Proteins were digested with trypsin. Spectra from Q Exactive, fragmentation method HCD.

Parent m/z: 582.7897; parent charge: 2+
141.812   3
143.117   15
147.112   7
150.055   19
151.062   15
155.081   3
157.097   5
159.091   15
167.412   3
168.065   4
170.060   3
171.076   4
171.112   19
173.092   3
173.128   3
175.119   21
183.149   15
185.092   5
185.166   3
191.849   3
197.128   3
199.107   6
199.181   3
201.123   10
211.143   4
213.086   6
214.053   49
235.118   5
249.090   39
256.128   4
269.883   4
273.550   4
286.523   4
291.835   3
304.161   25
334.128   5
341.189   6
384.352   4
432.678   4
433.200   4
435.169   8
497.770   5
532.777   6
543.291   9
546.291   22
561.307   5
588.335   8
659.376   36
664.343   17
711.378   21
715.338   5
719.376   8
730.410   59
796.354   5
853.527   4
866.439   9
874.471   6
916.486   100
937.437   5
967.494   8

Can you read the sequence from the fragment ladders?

At charge 2+, a precursor m/z of 582.7897 gives a neutral mass of 1163.565 Da.

y ladder, starting at 19.018 for water plus a proton, read from the C-terminus:
y1 175.119: +156.101 = R
y2 304.161: +129.042 = E
y3 433.200: +129.039 = E
y4 546.291: +113.091 = L/I
y5 659.376: +113.085 = L/I
y6 730.410: +71.034 = A
y7 916.486: +186.076 = W
Intact peptide (MH+) less the final y ion: 248.09 = possibly M(+15.99) + T (order not shown)

We read the b series from the N-terminus, starting from a proton (1.007):
b2 249.090: +248.083 = possibly M(+15.99) + T (order not shown)
b3 435.169: +186.079 = W

Putting the steps together: [248.083]WALLEER. This is not a full sequence. L = Leu or Ile.

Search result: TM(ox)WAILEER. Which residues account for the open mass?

248.083: TM(ox), 248.083 by calculation
Whole peptide: calculated 1163.564 Da, measured 1163.565.

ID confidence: very strong
Labelled peaks:
  159.091 imm W
  175.119 y1
  185.092 b2-CH4SO
  249.090 b2
  304.161 y2
  433.200 y3
  435.169 b3
  546.291 y4
  659.376 y5
  730.410 y6
  916.486 y7